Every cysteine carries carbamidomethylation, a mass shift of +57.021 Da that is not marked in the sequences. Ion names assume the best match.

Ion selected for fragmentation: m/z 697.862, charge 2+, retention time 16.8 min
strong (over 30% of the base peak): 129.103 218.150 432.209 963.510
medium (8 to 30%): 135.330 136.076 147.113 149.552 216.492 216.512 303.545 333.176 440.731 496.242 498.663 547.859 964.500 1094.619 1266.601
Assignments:
129.103  y(1)-H2O
963.510  y(9)
432.209  b(4)
218.150  y(2)
147.113  y(1)
136.076  immonium Y
496.242  y(4)
333.176  y(3)
Best hit: KTSDPSAVLYDAK [0.99]
Chemical formula: C61H99N15O22 | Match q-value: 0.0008 | Taxon: Anncaliia algerae | Order not shown by the fragments: K1-D4, P5-L9

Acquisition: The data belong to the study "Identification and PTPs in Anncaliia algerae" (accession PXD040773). Species of origin: Anncaliia algerae. Sample conditions: material: purified polar tubes from germinated spores; extract: total extract: 2.5% SDS with 100 mM DTT. Digestion was done with trypsin. Mass spectrometer: Q Exactive HF. Fragmentation method: HCD.